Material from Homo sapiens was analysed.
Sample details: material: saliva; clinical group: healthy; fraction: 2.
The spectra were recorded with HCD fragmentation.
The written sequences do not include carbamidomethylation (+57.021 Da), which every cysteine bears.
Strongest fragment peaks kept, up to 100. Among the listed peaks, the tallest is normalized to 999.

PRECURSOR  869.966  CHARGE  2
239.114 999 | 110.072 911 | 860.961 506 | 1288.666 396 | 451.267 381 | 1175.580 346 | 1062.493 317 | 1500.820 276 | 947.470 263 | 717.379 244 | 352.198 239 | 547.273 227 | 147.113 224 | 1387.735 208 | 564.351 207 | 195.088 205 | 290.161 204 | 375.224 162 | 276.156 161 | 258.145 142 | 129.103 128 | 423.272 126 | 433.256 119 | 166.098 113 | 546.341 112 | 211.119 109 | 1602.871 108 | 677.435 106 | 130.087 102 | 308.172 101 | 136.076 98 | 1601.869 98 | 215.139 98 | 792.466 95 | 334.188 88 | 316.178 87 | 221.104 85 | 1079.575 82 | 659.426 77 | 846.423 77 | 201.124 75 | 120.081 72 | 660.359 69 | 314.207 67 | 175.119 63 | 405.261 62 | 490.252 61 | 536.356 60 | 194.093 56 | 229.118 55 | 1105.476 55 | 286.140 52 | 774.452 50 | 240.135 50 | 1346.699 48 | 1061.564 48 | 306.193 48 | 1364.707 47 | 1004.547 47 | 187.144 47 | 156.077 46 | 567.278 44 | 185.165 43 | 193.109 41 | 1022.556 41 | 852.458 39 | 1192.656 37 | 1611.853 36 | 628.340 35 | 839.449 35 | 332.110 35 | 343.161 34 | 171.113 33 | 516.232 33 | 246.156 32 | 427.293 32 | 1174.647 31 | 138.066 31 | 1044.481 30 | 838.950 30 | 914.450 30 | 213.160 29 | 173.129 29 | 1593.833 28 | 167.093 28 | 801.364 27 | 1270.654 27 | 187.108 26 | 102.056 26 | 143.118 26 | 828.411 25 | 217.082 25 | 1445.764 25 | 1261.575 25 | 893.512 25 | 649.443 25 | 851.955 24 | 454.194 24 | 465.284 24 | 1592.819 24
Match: HTLVLLDTEGLGDVEK
P(correct): 0.99
Modifications: none
Monoisotopic mass: 1737.9149 Da
Explained intensity: 83%
Bonds covered: 15 of 15
Residues whose order the peaks leave open: none
Peak annotations: 102.056 Imm-E, 110.072 Imm-H, 129.103 y1-H2O, 130.087 y1-NH3, 143.118 internal GL-CO, 147.113 y1, 171.113 internal GL, 185.165 internal LV-CO, 187.144 internal TL-CO, 201.124 internal LD-CO, 211.119 a2, 213.160 internal LV, 215.139 internal TL, 217.082 internal DT, 221.104 b2-H2O, 229.118 internal LD, 239.114 b2, 258.145 y2-H2O, 276.156 y2, 286.140 internal LGD, 314.207 internal TLV, 334.188 b3-H2O, 343.161 internal GLGD, 352.198 b3, 375.224 y3, 423.272 a4, 427.293 internal TLVL, 433.256 b4-H2O, 451.267 b4, 490.252 y4, 536.356 a5, 546.341 b5-H2O, 547.273 y5, 564.351 b5, 649.443 a6, 659.426 b6-H2O, 660.359 y6, 677.435 b6, 717.379 y7, 774.452 b7-H2O, 792.466 b7, 828.411 y8-H2O, 846.423 y8, 860.961 parent-H2O²⁺, 893.512 b8, 947.470 y9, 1004.547 b9-H2O, 1022.556 b9, 1044.481 y10-H2O, 1061.564 b10-H2O, 1062.493 y10, 1079.575 b10, 1174.647 b11-H2O, 1175.580 y11, 1192.656 b11, 1270.654 y12-H2O, 1288.666 y12, 1346.699 b13-H2O, 1364.707 b13, 1387.735 y13, 1445.764 b14-H2O, 1500.820 y14, 1592.819 b15, 1593.833 b15 M+1, 1601.869 y15, 1602.871 y15 M+1